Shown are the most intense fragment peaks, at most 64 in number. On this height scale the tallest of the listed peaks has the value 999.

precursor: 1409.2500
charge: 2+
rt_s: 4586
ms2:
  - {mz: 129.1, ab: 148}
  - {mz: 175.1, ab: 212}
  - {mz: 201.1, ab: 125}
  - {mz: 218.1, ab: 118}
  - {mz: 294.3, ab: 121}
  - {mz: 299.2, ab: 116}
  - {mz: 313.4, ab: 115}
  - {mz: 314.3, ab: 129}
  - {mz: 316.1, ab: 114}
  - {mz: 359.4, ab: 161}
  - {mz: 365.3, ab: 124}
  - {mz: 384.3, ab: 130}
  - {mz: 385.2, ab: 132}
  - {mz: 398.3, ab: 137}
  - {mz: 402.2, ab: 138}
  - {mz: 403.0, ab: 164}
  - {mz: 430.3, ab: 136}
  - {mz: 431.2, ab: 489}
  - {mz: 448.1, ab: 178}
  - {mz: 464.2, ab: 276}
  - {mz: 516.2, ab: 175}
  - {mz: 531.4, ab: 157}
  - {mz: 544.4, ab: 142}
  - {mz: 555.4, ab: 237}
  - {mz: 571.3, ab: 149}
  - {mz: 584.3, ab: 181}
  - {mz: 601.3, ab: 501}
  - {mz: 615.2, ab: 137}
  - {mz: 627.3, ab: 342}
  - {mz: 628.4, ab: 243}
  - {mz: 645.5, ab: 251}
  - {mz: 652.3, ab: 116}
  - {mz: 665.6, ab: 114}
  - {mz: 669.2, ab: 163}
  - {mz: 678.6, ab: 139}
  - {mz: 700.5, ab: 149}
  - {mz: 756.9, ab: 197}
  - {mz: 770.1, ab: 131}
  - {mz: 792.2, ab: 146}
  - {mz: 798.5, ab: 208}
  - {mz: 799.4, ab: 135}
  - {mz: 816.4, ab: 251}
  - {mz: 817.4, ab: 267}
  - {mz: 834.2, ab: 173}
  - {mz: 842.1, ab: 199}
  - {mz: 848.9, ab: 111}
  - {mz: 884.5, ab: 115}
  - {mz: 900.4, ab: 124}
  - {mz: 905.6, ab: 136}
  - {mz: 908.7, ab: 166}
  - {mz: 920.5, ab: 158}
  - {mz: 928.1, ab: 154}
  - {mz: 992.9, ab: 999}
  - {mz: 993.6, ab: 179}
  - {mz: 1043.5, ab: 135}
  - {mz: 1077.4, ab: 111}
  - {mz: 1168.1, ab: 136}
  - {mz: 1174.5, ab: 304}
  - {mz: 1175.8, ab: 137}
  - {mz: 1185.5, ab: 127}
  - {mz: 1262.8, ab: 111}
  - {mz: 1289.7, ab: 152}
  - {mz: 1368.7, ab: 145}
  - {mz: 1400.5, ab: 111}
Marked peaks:
ion	m/z
y2	218.1
y4	402.2
y6	601.3
y7	700.5
y9	884.5
y21²⁺	992.9
b4	448.1
b8	834.2
b14	1368.7
y1-H2O	129.1
y2-NH3	201.1
y4-H2O	384.3
y4-NH3	385.2
y6-NH3	584.3
b3-NH3	316.1
b4-NH3	431.2
b8-NH3	817.4
precursor-H2O²⁺	1400.5
Hits:
#1 QGM(+15.99)DLTATPPVAVAGHSQGVLAVQALAAK | high
Explained intensity: 36%
Backbone bonds with an ion: 8 of 28
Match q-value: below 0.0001

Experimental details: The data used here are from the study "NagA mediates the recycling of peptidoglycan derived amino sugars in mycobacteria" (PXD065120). The sample originates from Mycolicibacterium smegmatis. Cells grown in 7H9 to OD600 0.8, lysed by lysozyme, bead-beating and sonication; proteins run briefly on SDS-PAGE, in-gel trypsin digestion; nanoLC on Orbitrap Fusion, HCD, label-free. Sample conditions: material: whole cells; medium: Middlebrook 7H9; time: mid-exponential phase (OD600 0.8); genotype: wild type. Proteolytic enzyme: trypsin. Data were collected on Orbitrap Fusion. The fragment scans are low resolution (about ±0.5 m/z).